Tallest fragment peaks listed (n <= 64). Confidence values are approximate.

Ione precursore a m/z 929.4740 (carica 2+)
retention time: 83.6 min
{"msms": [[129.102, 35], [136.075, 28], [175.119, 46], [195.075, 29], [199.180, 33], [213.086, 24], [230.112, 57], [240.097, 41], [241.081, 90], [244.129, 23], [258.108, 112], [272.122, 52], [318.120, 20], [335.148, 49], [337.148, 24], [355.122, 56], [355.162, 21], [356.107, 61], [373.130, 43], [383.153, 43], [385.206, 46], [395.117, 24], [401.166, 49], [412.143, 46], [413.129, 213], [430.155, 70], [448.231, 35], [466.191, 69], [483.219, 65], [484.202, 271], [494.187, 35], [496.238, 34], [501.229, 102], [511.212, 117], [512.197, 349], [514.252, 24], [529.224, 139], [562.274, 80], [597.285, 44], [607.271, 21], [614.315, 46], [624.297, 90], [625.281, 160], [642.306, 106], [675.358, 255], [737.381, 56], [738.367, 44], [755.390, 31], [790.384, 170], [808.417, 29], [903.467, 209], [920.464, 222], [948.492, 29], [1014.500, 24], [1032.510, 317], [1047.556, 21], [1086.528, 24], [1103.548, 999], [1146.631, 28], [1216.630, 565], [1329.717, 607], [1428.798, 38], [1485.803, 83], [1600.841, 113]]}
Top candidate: QEDGVLIAEIDLNLC(cam)R [99%]
Elemental formula: C78H132N22O28S | Theoretical neutral mass: 1856.9302 Da | Precursor error: +1.7 ppm | Matched intensity: 86% | Backbone bonds with an ion: 14 of 15 | From protein: Beta-ureidopropionase (100114526, A0A7M7G229) | Organism: Nasonia vitripennis | Residues whose order the peaks leave open: Q1-E2
Matched peaks: 175.119 -> y1; 335.148 -> y2; 448.231 -> y3; 562.274 -> y4; 675.358 -> y5; 790.384 -> y6; 903.467 -> y7; 1032.510 -> y8; 1103.548 -> y9; 1216.630 -> y10; 1329.717 -> y11; 1485.803 -> y13; 1600.841 -> y14; 258.108 -> b2; 373.130 -> b3; 430.155 -> b4; 529.224 -> b5; 642.306 -> b6; 755.390 -> b7; 318.120 -> y2-NH3; 1014.500 -> y8-H2O; 1086.528 -> y9-NH3; 240.097 -> b2-H2O; 241.081 -> b2-NH3; 355.122 -> b3-H2O; 356.107 -> b3-NH3; 412.143 -> b4-H2O; 413.129 -> b4-NH3; 511.212 -> b5-H2O; 512.197 -> b5-NH3; 624.297 -> b6-H2O; 625.281 -> b6-NH3; 737.381 -> b7-H2O; 738.367 -> b7-NH3; 808.417 -> b8-H2O; 230.112 -> a2; 501.229 -> a5; 614.315 -> a6; 920.464 -> prec-H2O++; 272.122 -> internal-DGV; 385.206 -> internal-DGVL; 401.166 -> internal-EDGV

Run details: Taxonomy: Nasonia vitripennis. Protein cleavage by trypsin. Mass spectrometer used: Q Exactive HF.